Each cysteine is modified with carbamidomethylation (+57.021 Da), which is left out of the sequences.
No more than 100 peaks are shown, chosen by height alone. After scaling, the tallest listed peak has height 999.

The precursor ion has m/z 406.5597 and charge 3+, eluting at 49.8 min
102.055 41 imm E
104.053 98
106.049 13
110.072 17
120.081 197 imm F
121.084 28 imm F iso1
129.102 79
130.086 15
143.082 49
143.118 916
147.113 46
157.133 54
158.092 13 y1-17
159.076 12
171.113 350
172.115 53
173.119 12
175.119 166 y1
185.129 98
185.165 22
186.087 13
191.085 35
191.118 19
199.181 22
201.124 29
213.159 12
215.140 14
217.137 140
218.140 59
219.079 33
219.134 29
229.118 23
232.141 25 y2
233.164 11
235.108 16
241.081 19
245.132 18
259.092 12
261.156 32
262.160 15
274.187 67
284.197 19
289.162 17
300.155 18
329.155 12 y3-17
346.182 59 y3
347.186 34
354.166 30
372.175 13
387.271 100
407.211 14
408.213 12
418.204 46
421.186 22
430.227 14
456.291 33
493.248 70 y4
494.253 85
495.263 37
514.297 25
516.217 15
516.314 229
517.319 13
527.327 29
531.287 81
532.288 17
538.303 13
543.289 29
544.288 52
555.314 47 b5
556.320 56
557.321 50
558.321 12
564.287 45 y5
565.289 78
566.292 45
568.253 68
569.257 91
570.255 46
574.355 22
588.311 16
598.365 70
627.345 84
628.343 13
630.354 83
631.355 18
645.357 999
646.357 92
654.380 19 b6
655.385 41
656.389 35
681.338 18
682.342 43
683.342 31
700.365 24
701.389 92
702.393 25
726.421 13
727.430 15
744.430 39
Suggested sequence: KPLSEVAFNGR (prob. 90%)
Modifications: none | Monoisotopic mass: 1216.6564 Da | Precursor mass error: +0.7 ppm | Explained intensity: 11% | Measured neutral mass: 1216.657 Da | Residues whose order the peaks leave open: K1-E5

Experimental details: The digesting enzyme was trypsin. The instrument in this experiment was Orbitrap Exploris 480; ions were fragmented by HCD.